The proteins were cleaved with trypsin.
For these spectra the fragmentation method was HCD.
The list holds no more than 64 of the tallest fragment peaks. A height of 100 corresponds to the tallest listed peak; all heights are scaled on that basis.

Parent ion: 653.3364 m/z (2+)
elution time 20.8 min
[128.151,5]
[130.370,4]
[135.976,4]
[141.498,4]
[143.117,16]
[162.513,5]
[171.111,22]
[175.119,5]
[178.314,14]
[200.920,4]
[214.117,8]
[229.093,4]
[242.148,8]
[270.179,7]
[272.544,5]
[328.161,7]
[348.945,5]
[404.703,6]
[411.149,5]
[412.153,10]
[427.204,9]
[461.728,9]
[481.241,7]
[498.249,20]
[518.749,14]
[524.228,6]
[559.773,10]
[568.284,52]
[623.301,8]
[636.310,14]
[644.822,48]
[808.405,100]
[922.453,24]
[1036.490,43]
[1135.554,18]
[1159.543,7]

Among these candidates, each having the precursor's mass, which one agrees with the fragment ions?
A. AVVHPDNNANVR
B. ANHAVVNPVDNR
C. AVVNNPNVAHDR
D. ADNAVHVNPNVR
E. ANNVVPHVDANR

The answer is C, AVVNNPNVAHDR. Compare the matched b and y ions: 7 for A, 1 for B, 12 for C, 1 for D and 3 for E.

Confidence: 99%
Peak assignments: a_2 at 143.117; b_2 at 171.111; y_1 at 175.119; int VN at 214.117; int NN at 229.093; b_3 at 270.179; int VNN at 328.161; y_7 2+ at 404.703; y_3 at 427.204; y_8 2+ at 461.728; b_5-NH3 at 481.241; y_9 2+ at 518.749; y_10-NH3 2+ at 559.773; y_10 2+ at 568.284; p-NH3 2+ at 644.822; y_7 at 808.405; y_8 at 922.453; y_9 at 1036.490; y_10 at 1135.554